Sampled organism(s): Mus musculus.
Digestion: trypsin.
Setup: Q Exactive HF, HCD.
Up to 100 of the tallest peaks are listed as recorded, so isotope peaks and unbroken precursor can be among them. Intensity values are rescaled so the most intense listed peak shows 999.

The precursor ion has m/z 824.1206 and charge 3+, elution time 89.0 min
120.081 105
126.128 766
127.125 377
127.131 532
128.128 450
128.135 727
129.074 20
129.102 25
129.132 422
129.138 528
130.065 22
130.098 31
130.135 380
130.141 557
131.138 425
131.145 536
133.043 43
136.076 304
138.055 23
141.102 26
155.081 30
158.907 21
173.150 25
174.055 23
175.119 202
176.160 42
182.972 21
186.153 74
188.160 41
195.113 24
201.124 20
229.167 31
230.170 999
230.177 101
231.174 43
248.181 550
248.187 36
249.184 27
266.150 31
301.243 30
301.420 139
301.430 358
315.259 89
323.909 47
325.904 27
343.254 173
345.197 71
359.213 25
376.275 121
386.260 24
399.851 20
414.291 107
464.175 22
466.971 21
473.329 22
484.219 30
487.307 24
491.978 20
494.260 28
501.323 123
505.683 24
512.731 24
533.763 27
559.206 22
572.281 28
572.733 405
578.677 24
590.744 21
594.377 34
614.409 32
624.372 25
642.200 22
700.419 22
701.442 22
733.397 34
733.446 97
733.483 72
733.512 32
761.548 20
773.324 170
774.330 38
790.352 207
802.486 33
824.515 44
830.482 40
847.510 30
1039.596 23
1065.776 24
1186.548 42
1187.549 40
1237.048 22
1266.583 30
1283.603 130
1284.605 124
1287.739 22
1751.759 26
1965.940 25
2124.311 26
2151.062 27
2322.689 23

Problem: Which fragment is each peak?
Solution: y1 (175.119) | y4 (572.281) | y5 (790.352) | y9 (1186.548) | y10 (1283.603) | b1 (343.254) | b2 (414.291) | b3 (501.323) | b4 (614.409) | b5 (701.442) | b6 (830.482) | b7++ (594.377) | y3-NH3 (484.219) | y5-NH3 (773.324) | y10-NH3 (1266.583) | a1 (315.259) | a3 (473.329) | a6 (802.486) | internal PPA (266.150) | internal PPAID (494.260) | Imm-Y (136.076) | whole tag (230.170) | reporter ion (126.128) | reporter ion (127.125) | reporter ion (127.131) | reporter ion (128.128) | reporter ion (128.135) | reporter ion (129.132) | reporter ion (129.138) | reporter ion (130.135) | reporter ion (130.141) | reporter ion (131.138) | reporter ion (131.145) | whole tag iso1 (231.174) | y5-NH3 iso1 (774.330) | y9 iso1 (1187.549) | y10 iso1 (1284.605)

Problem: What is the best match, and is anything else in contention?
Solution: [TMT6plex]-LASLSEK[TMT6plex]PPAIDW[Dioxidation]AYYR
Confidence: probable
Also possible: none

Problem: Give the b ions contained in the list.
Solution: b1, b2, b3, b4, b5, b6 and b7.

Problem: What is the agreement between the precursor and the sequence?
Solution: The theoretical m/z is 824.1176, which gives an error of +3.6 ppm.